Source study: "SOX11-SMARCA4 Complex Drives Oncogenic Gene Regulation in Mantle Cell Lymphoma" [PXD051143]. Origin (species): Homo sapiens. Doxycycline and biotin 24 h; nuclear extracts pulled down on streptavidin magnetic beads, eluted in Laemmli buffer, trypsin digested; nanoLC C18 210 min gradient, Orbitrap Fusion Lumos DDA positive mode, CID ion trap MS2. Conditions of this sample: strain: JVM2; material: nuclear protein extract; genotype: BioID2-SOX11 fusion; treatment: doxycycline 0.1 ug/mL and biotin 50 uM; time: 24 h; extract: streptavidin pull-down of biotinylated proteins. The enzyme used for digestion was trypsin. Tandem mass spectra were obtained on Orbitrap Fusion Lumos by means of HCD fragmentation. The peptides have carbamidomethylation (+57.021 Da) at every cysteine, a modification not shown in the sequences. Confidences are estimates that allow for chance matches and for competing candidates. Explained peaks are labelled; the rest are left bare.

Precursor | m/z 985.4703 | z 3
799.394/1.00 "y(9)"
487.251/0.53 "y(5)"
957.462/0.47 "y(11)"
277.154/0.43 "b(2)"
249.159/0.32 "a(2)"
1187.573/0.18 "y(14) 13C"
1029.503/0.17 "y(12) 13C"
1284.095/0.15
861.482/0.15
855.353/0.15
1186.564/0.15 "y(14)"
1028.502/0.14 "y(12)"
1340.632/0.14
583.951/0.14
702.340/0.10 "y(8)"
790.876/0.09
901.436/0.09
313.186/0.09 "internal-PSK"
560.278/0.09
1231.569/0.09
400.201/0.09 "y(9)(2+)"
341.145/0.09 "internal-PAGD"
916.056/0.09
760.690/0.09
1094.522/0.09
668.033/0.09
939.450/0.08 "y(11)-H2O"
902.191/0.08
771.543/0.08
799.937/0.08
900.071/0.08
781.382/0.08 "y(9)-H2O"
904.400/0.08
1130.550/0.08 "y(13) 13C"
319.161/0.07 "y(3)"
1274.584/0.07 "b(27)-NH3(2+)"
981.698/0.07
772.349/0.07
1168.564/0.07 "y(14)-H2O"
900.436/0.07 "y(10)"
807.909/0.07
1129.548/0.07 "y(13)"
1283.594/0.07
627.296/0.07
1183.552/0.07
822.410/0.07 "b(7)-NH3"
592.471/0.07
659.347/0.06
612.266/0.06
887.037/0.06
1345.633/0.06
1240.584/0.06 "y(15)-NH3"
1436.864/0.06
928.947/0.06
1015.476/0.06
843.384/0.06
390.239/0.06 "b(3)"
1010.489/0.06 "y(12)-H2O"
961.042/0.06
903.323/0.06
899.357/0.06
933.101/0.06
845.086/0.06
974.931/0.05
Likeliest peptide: IYISNTFSPSKAEGDSAGTAGTPGGTPAGDK
Confidence in the match: fairly high, 90%
Mods: none | Formula: C126H196N34O48 | Calculated monoisotopic mass: 2953.3941 Da | Intensity explained: 59% | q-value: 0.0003 | Order not shown by the fragments: I1-Y2, S4-A17, G24-T26, P27-A28, G29-K31